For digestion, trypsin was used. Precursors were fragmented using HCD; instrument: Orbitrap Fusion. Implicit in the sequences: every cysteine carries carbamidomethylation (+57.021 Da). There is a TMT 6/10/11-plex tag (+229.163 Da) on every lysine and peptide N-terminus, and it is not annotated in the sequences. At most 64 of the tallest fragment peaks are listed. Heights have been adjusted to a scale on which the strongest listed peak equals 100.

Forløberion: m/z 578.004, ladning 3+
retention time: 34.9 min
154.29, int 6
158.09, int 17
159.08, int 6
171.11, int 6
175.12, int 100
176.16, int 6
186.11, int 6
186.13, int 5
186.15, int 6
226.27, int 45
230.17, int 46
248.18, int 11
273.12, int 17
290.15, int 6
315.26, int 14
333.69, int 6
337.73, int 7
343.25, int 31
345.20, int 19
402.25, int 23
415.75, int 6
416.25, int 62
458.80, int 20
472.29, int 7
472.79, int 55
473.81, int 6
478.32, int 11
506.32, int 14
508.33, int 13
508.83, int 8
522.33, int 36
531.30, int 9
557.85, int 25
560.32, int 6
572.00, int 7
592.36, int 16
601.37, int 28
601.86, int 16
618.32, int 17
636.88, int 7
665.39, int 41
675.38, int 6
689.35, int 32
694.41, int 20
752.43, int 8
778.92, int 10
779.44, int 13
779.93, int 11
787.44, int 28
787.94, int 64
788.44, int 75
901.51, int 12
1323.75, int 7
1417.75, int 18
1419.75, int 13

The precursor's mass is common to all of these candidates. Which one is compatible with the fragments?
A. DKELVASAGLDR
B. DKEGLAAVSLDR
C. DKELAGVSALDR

Pick A, DKELVASAGLDR.

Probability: 99%
Assignments: 175.12 is y1; 788.44 is y8; 416.25 is b3²⁺; 472.79 is b4²⁺; 230.17 is whole tag; 665.39 is b9²⁺; 522.33 is b5²⁺; 689.35 is y7; 601.37 is b7²⁺; 557.85 is b6²⁺; 694.41 is y11²⁺; 345.20 is b1; 618.32 is y6; 158.09 is y1-NH3; 273.12 is y2-NH3; 592.36 is b7-H2O²⁺; 779.44 is b11²⁺; 901.51 is y9; 531.30 is y5; 636.88 is b8²⁺; 572.00 is p-H2O³⁺; 159.08 is AS internal; 290.15 is y2; 171.11 is VA internal